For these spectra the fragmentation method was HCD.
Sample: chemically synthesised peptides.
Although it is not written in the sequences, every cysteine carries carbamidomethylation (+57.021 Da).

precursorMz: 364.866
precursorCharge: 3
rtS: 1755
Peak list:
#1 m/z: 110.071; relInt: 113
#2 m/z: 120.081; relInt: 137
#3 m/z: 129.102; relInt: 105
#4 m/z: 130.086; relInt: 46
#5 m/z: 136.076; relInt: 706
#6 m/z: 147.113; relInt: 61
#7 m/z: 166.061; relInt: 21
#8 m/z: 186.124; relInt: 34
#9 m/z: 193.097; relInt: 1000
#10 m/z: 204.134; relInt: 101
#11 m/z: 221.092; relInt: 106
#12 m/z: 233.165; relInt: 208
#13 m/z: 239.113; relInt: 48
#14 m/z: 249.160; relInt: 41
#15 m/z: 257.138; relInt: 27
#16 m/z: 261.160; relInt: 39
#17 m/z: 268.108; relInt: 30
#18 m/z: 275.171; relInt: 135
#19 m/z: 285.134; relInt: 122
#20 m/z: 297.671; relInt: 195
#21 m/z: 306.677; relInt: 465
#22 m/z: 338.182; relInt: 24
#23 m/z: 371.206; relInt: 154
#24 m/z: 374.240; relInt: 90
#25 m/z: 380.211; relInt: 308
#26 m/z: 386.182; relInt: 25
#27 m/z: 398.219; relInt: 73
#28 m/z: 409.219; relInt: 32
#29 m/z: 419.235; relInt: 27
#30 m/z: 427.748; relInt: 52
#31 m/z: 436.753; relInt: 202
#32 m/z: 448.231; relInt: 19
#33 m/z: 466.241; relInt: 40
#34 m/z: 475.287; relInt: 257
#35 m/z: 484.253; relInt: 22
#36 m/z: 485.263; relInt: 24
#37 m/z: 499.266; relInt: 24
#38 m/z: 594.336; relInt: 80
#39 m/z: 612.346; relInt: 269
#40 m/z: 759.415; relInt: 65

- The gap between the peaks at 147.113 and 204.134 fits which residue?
  The gap equals 57.021 and corresponds to glycine (G), which has a residue mass of 57.021.

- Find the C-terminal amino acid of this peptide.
  Lysine [K].

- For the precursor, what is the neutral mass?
  1091.576 Da, the result of (m/z minus 1.00728) times 3.

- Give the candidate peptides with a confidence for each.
  GYLFHTVAGK
ID confidence: very strong
Could also be: nothing close

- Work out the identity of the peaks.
  110.071 (imm(H)) | 120.081 (imm(F)) | 129.102 (y1-H2O) | 130.086 (y1-NH3) | 136.076 (imm(Y)) | 147.113 (y1) | 186.124 (y2-H2O) | 193.097 (a2) | 204.134 (y2) | 221.092 (b2) | 233.165 (internal LF-CO) | 239.113 (internal HT) | 257.138 (internal FH-CO) | 261.160 (internal LF) | 275.171 (y3) | 285.134 (internal FH) | 297.671 (y6-H2O^2) | 306.677 (y6^2) | 338.182 (internal HTV) | 371.206 (y7-H2O^2) | 374.240 (y4) | 380.211 (y7^2) | 386.182 (internal FHT) | 398.219 (internal LFH) | 409.219 (internal HTVA) | 427.748 (y8-H2O^2) | 436.753 (y8^2) | 475.287 (y5) | 499.266 (internal LFHT) | 594.336 (y6-H2O) | 612.346 (y6) | 759.415 (y7)

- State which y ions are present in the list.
  y1, y2, y3, y4, y5, y6, y7 and y8.

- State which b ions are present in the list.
  b2.

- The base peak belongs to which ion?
  m/z 193.097 is due to a2, that is, the first 2 residues (GY), charge 1+, minus CO.

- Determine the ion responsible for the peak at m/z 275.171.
  At m/z 275.171: y3, corresponding to the last 3 residues (AGK), charge 1+.